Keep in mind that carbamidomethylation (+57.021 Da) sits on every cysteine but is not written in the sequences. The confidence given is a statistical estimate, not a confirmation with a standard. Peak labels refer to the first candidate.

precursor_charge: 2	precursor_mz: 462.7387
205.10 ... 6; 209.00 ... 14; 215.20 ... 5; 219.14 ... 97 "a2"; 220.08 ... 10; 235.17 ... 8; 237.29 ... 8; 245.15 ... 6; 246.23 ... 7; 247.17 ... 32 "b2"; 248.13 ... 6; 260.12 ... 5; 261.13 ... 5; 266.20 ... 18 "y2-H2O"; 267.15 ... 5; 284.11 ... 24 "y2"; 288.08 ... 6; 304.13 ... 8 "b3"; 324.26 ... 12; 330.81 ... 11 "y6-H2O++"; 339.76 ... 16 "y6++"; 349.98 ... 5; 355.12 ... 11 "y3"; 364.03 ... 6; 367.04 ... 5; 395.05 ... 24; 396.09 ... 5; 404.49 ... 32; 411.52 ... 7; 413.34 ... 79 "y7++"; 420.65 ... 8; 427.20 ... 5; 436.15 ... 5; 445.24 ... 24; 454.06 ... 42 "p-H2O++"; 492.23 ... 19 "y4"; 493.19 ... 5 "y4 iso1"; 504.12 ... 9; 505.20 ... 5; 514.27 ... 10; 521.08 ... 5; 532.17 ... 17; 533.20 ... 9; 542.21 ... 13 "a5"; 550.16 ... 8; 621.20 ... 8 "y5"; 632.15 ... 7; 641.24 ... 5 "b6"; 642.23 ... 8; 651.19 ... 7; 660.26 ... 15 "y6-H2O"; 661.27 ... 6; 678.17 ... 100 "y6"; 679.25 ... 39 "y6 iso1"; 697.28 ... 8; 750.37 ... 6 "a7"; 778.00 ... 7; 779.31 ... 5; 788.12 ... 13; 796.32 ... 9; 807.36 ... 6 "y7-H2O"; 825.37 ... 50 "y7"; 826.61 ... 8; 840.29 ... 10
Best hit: VFGEHAHK (very strong, 99%)
Modifications: none
Molecular formula: C42H61N13O11
Monoisotopic mass: 923.4613 Da
Error: +1.6 ppm
Backbone bonds with an ion: 6 of 7
Protein: 3-oxoacyl-[acyl-carrier-protein] synthase 2 (fabF, O34340)
Taxon: Bacillus subtilis
Precursor neutral mass: 923.463 Da
Termini: one end was not made by the enzyme
Stretches of unproven order: H7-K8

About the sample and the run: This one is from Bacillus subtilis subsp. subtilis NCIB 3610 = ATCC 6051 = DSM 10. Sample conditions: strain: NCIB 3610; material: pellicle biofilm cells; time: 28 h. Proteolysis: trypsin. Frag. method: HCD. Fragment masses are of low resolution, good to about 0.5 m/z.